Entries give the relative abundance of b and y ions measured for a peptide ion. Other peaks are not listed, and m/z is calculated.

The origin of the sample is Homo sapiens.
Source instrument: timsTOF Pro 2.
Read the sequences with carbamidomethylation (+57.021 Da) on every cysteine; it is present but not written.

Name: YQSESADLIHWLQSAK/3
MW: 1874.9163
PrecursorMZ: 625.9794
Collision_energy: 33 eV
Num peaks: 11
292.129 85 b2+
305.182 42 y3+
435.235 22 y7++
546.325 27 y5+
548.319 100 y9++
641.351 27 y11++
684.867 54 y12++
732.404 74 y6+
792.904 29 y14++
869.463 39 y7+
982.547 32 y8+

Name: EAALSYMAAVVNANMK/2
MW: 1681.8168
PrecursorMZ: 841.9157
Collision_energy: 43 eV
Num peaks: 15
272.124 30 b3+
385.208 12 b4+
392.196 54 y3+
463.233 29 y4+
472.240 24 b5+
577.276 24 y5+
676.345 100 y6+
766.344 51 b7+
775.413 54 y7+
846.450 15 y8+
917.487 57 y9+
1048.528 38 y10+
1211.591 42 y11+
1298.623 24 y12+
1411.707 25 y13+

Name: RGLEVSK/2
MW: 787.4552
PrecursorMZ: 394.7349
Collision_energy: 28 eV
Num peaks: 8
214.130 4 b2+
234.145 9 y2+
327.214 20 b3+
333.213 2 y3+
456.257 100 b4+
555.325 33 b5+
632.361 10 y6+
642.357 20 b6+

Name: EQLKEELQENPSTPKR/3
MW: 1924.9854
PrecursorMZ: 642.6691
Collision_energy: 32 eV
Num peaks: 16
343.203 69 y6++
379.190 100 b6++
400.225 86 y7++
464.746 24 y8++
499.287 23 b4+
499.761 92 b8++
501.314 34 y4+
564.283 47 b9++
588.346 35 y5+
685.399 59 y6+
757.373 49 b6+
799.442 61 y7+
928.485 10 y8+
998.515 11 b8+
1241.601 30 b10+
1526.733 30 b13+

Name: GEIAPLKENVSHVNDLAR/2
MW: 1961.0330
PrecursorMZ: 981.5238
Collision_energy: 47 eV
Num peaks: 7
300.155 100 b3+
468.245 46 b5+
581.329 69 b6+
824.437 66 y7+
1253.623 10 y11+
1381.718 13 y12+
1494.802 53 y13+

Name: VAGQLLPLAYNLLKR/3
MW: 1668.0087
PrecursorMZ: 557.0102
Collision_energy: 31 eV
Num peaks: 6
439.266 51 y7++
544.335 100 y9++
806.488 10 y6+
877.525 50 y7+
990.609 21 y8+
1087.662 29 y9+

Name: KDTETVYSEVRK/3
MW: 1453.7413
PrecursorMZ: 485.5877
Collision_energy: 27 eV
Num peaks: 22
244.129 15 b2+
303.214 13 y2+
309.682 8 y5++
345.177 16 b3+
391.214 16 y6++
402.282 36 y3+
440.748 14 y7++
474.219 14 b4+
491.272 20 y8++
531.325 48 y4+
555.793 5 y9++
575.267 46 b5+
576.775 6 b10++
606.317 14 y10++
618.357 100 y5+
663.830 2 y11++
674.336 29 b6+
781.420 71 y6+
837.399 12 b7+
880.489 14 y7+
981.536 13 y8+
1110.579 9 y9+

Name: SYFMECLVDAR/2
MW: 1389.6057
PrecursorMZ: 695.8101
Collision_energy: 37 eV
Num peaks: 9
246.156 68 y2+
251.103 64 b2+
398.171 41 b3+
460.251 100 y4+
573.336 63 y5+
733.366 76 y6+
862.409 34 y7+
993.449 83 y8+
1140.518 49 y9+

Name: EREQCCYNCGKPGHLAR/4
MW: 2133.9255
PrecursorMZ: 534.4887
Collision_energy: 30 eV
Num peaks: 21
286.151 15 b2+
325.690 13 y6++
352.145 11 b5++
359.240 7 y3+
389.738 7 y7++
415.194 6 b3+
418.248 7 y8++
496.299 10 y4+
498.264 15 y9++
543.252 30 b4+
553.320 16 y5+
555.285 8 y10++
636.817 13 y11++
650.373 100 y6+
703.283 26 b5+
778.468 7 y7+
835.490 12 y8+
863.313 8 b6+
995.520 2 y9+
1140.420 8 b8+
1272.627 17 y11+

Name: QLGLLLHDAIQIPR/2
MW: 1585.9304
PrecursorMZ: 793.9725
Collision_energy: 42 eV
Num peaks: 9
385.256 69 y3+
513.314 100 y4+
626.398 56 y5+
697.436 60 y6+
812.462 65 y7+
890.509 55 b8+
949.521 13 y8+
1062.605 40 y9+
1175.690 13 y10+

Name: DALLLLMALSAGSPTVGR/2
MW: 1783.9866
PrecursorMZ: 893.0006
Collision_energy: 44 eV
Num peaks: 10
526.324 12 b5+
529.309 14 y5+
639.408 12 b6+
673.363 25 y7+
744.400 17 y8+
831.432 12 y9+
841.485 28 b8+
954.569 54 b9+
1041.601 100 b10+
1146.594 14 y12+

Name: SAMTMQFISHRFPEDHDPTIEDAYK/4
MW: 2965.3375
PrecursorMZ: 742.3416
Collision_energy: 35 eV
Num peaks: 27
290.117 32 b3+
381.213 88 y3+
391.165 90 b4+
420.211 100 y7++
468.737 37 y8++
496.240 16 y4+
522.205 77 b5+
526.251 96 y9++
594.780 75 y10++
625.283 60 y5+
652.294 84 y11++
719.342 32 b12++
738.367 42 y6+
765.341 77 y13++
832.390 15 b14++
839.415 16 y7+
910.416 49 b8+
936.467 53 y8+
985.456 36 y16++
997.448 73 b9+
1015.946 62 b17++
1028.972 79 y17++
1051.494 79 y9+
1064.472 19 b18++
1188.553 19 y10+
1223.077 34 y20++
1339.121 52 y22++

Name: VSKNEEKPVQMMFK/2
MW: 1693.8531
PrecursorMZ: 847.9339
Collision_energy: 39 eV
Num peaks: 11
294.181 100 y2+
429.246 97 b4+
556.262 33 y4+
558.288 32 b5+
684.321 76 y5+
687.331 44 b6+
815.426 58 b7+
880.442 32 y7+
1008.537 32 y8+
1137.579 33 y9+
1380.665 31 y11+